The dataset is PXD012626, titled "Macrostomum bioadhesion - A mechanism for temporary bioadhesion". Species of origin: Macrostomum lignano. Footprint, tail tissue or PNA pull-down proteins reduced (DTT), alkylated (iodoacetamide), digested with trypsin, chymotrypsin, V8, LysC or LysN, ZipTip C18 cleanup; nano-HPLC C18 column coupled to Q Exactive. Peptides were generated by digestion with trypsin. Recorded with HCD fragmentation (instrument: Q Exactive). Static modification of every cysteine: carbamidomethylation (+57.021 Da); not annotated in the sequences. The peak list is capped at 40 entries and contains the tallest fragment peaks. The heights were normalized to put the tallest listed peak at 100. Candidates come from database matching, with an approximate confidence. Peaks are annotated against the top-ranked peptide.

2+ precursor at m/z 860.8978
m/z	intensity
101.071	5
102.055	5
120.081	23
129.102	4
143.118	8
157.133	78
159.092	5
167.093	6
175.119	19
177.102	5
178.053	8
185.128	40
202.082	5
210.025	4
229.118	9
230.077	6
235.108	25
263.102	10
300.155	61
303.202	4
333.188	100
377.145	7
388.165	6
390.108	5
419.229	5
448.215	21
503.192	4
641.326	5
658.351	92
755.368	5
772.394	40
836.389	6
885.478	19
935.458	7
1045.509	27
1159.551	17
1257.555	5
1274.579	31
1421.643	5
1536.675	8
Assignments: 120.08 imm(F) | 157.13 a2 | 175.12 y1 | 185.13 b2 | 202.08 int N(deam)N-28 | 229.12 int ID | 230.08 int N(deam)N | 235.11 int DF-28 | 263.10 int DF | 300.16 b3 | 333.19 y3 | 377.15 int FN(deam)N | 388.17 int NCL | 390.11 int N(deam)NC | 448.22 y4 | 503.19 int N(deam)NCL | 641.33 y6-17 | 658.35 y6 | 755.37 y7-17 | 772.39 y7 | 885.48 y8 | 1045.51 y9 | 1159.55 y10 | 1257.56 y11-17 | 1274.58 y11 | 1421.64 y12 | 1536.68 y13
ID: AIDFN(deam)NCLNPIDGTR
Est. probability: 99%
Runners-up: -
Modifications: deamidation on N5
Formula: C72H113N21O26S
Theoretical neutral mass: 1719.7886 Da
Mass error: -4.4 ppm
Matched intensity: 90%
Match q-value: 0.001
Neutral mass: 1719.781 Da